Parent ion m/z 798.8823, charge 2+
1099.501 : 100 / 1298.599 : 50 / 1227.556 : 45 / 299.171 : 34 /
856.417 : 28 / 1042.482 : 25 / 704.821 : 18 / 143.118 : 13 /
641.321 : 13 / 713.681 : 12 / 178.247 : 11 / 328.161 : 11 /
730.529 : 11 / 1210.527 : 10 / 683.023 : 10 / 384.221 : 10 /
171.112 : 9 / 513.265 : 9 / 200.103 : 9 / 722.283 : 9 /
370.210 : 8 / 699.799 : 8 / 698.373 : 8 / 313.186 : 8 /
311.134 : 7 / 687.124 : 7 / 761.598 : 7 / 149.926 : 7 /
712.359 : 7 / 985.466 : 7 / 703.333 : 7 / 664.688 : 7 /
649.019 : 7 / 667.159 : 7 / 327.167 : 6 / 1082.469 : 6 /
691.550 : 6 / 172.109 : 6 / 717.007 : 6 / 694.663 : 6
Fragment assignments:
- y(2) +QR[Label:13C(6)15N(4)], 313.19
- y(3) +A, 384.22
- y(4) +E, 513.27
- y(5) +Q, 641.32
- y(7) +SQ, 856.42
- y(8) +E, 985.47
- y(9) +G, 1042.48
- y(10) +G, 1099.50
- y(11) +Q, 1227.56
- y(12) +A, 1298.60
- b(2) +AV, 171.11
- b(3) +Q, 299.17
- b(4) +A, 370.21
- y(10)-NH3, 1082.47
- y(11)-NH3, 1210.53
- y(13)-H2O++, 704.82
- a(2), 143.12
- internal QA-CO, 172.11
- internal QA, 200.10
- internal QAQ, 328.16
Rank 1: AVQAQGGESQQEAQR[Label:13C(6)15N(4)]
Confidence in the match: secure, 99%
Other candidates: none close
Backbone bonds with an ion: 11 of 14
Protein: Nuclear mitotic apparatus protein 1 (NUMA1, Q14980)
Location: 1574-1588
Protein's organism: Homo sapiens
Precursor neutral mass: 1595.750 Da

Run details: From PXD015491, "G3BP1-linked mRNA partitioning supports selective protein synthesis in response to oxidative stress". Derived from Homo sapiens. The sample: strain: PC-3; material: cells; extract: streptavidin pull-down of APEX-biotinylated proteins; silac mix: light empty-vector APEX control and heavy APEX-G3BP1. Protein cleavage by trypsin. Run on Orbitrap Fusion Lumos, fragmented with HCD.